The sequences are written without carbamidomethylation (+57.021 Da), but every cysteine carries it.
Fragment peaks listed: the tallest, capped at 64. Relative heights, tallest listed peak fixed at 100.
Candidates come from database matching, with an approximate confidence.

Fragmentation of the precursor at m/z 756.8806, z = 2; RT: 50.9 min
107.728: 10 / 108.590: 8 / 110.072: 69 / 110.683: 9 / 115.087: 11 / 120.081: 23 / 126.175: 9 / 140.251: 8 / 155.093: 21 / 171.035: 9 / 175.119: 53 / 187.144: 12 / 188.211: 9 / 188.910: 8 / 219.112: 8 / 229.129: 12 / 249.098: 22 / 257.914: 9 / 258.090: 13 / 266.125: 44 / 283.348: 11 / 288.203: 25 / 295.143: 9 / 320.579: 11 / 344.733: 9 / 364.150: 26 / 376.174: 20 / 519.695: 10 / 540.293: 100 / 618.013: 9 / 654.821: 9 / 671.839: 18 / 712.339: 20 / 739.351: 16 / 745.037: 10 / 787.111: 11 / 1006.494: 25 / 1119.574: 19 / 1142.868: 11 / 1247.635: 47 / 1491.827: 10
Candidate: HQQINQAFEELR (90%)
PTMs: none
Chemical formula: C65H101N21O21
Error: -1.0 ppm
Explained intensity: 45%
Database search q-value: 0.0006
Source protein: Signal transducer and activator of transcription (LOC127373061, A0A8P4KMN0)
Location: 144-155
Protein's organism: Dicentrarchus labrax
Peaks accounted for: 175.119 [y1], 288.203 [y2], 1006.494 [y8], 1119.574 [y9], 1247.635 [y10], 266.125 [b2], 249.098 [b2-NH3], 376.174 [b3-H2O], 219.112 [internal-AF], 110.072 [H immonium], 120.081 [F immonium]

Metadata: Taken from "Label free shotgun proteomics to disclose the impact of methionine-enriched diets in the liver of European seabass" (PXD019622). The material is from Dicentrarchus labrax. Conditions of this sample: material: liver; time: 85 days of feeding. Enzyme used for proteolysis: trypsin. Instrument used: Q Exactive.